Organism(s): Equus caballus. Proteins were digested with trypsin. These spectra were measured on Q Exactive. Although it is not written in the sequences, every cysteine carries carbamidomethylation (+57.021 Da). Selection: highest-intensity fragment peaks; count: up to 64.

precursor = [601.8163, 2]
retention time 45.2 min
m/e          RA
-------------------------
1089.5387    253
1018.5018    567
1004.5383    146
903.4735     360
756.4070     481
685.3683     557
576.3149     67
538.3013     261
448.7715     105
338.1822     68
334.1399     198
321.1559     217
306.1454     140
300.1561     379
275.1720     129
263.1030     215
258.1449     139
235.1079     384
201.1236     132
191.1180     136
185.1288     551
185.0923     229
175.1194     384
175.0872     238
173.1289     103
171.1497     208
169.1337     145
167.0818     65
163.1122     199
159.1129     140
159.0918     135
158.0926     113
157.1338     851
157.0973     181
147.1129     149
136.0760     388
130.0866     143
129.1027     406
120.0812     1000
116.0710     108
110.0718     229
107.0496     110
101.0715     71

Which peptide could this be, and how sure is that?
  LADFAFSLYR, almost certain

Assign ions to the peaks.
175.1194 [y1] | 338.1822 [y2] | 538.3013 [y4] | 685.3683 [y5] | 756.4070 [y6] | 903.4735 [y7] | 1018.5018 [y8] | 1089.5387 [y9] | 185.1288 [b2] | 300.1561 [b3] | 158.0926 [y1-NH3] | 321.1559 [y2-NH3] | 157.1338 [a2] | 173.1289 [int SL-CO] | 201.1236 [int SL] | 235.1079 [int FS] | 263.1030 [int DF] | 306.1454 [int AFS] | 334.1399 [int ADF] | 120.0812 [immonium F] | 136.0760 [immonium Y]

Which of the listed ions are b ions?
b2 and b3.

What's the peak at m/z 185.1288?
The peak at m/z 185.1288 is assigned to b2, which represents the first 2 residues (LA), charge 1+.

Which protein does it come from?
Alpha-1-antiproteinase 2 (P38029), residues 57 to 66 (other genes whose proteins hold it: 14).

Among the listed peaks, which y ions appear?
y1, y2, y4, y5, y6, y7, y8 and y9.